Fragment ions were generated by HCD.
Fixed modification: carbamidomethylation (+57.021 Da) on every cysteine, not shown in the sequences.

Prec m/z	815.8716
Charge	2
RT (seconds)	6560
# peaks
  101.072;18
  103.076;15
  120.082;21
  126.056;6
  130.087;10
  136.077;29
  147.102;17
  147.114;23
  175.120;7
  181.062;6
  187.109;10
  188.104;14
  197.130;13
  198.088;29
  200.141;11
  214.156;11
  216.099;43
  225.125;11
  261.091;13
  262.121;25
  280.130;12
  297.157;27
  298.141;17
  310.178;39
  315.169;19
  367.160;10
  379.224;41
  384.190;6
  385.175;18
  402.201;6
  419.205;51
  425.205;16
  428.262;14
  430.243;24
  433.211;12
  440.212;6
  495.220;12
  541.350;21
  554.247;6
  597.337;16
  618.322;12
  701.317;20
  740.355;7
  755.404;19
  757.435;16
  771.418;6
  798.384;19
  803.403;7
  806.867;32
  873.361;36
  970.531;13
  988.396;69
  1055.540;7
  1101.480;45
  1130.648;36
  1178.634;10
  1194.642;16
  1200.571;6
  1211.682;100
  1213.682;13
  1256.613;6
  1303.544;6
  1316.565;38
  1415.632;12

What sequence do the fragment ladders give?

The precursor at m/z 815.8716 with charge 2+ has a neutral mass of 1629.729 Da.

y series | from C-terminus | start H2O + H+ (19.018):
y1 147.114: +128.096 = K
y2 310.178: +163.064 = Y
y3 425.205: +115.027 = D
y4 554.247: +129.042 = E
y5 701.317: +147.070 = F
y7 873.361: +172.044 = a mass that would fit D + G
y8 988.396: +115.035 = D
y9 1101.480: +113.084 = L/I
y11 1316.565: +215.085 = a mass that would fit N + T, or Q + S
y12 1415.632: +99.067 = V
Last y -> MH+ (whole peptide): 215.10 = a mass that would fit N + T, or Q + S

With a proton (1.007) as the starting point, the b ladder from the N-terminus reads:
b2 216.099: +215.092 = a mass that would fit N + T, or Q + S
b3 315.169: +99.070 = V
b4 402.201: +87.032 = S

Joining the ladders at b 402.201 and y 1101.480: 128.06 = Q

That gives [215.092]VSQLD[172.044]FEDYK; these steps do not settle the rest. Mass does not tell L from I, so L stands for either.

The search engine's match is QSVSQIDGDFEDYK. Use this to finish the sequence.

- QS: calculated 215.091, observed 215.092
- GD: calculated 172.048, observed 172.044
Whole peptide: calculated 1629.716 Da, measured 1629.729.

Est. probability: 0.99
Explained peaks: 101.072 a(1), 120.082 Imm-F, 130.087 y(1)-NH3, 136.077 Imm-Y, 147.114 y(1), 187.109 int. SV, 188.104 a(2), 198.088 b(2)-H2O, 216.099 b(2), 297.157 b(3)-H2O, 298.141 b(3)-NH3, 310.178 y(2), 315.169 b(3), 384.190 b(4)-H2O, 385.175 b(4)-NH3, 402.201 b(4), 425.205 y(3), 554.247 y(4), 701.317 y(5), 740.355 b(7)-H2O, 806.867 parent-H2O++, 873.361 y(7), 988.396 y(8), 1101.480 y(9), 1303.544 b(12)-H2O, 1316.565 y(11), 1415.632 y(12)